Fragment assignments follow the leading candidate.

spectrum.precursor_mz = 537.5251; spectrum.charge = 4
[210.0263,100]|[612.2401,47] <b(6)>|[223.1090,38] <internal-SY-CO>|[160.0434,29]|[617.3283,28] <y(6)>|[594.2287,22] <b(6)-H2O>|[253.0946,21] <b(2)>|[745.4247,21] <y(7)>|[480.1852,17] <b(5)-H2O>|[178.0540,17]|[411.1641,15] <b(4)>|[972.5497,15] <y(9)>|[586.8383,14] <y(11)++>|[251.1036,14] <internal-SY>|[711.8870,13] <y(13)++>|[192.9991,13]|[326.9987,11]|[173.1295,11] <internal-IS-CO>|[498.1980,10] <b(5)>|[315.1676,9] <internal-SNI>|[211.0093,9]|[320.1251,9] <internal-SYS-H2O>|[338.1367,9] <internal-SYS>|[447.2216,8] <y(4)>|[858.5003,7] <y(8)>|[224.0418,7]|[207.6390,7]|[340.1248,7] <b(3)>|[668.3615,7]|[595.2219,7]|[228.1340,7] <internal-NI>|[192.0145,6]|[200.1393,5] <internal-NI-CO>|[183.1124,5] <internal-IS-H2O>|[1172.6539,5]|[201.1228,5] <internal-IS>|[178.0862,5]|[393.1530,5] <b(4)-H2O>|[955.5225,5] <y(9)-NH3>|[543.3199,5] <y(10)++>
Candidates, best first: {"HDSASNISYSLNIKGLGNEK": "very high, 99%"}
Theoretical neutral mass: 2146.0655 Da; Mass error: +2.7 ppm; Backbone bonds with an ion: 13 of 19; Neutral mass: 2146.071 Da; Residues whose order the peaks leave open: H1-D2, S8-Y9, G15-L16, G17-K20

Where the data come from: Cleaved with trypsin. Spectra from Q Exactive HF, fragmentation method HCD.